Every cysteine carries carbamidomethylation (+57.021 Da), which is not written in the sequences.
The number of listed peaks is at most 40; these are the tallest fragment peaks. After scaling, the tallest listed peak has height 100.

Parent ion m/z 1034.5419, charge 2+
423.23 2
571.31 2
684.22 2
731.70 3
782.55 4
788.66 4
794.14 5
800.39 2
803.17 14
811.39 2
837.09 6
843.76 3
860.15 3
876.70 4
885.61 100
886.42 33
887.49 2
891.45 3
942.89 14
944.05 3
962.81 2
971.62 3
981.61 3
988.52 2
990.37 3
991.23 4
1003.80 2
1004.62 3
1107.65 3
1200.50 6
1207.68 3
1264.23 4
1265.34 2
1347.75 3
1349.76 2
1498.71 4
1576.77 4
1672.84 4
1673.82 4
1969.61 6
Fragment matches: 423.23 (y3), 782.55 (y6), 788.66 (y13^2+), 837.09 (y14^2+), 885.61 (y15^2+), 942.89 (y16^2+ or b17-18^2+), 1107.65 (y9), 1349.76 (y11), 1498.71 (b14), 1672.84 (y14), 1673.82 (y14 13C)
Candidate: ALNPPPEQNPLDLVFKEF, probability 99%
Chemical formula: C97H146N22O28 | Calculated monoisotopic mass: 2067.0677 Da | Share of listed intensity explained: 53% | Bonds covered: 8 of 17 | Protein match: Ribosome biogenesis protein (TCDM_00493, V5C1R2) | Position in protein: 286-303 | Taxon: Trypanosoma cruzi | Order not shown by the fragments: A1-N3, P6-E7, Q8-N9, P10-D12, L13-V14, K16-F18

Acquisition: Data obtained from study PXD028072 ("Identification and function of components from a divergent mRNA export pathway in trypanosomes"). Species: Trypanosoma cruzi Dm28c. Protease used: trypsin. Data acquired on LTQ Orbitrap XL ETD. Low-resolution MS/MS; allow 0.5 m/z on fragment masses.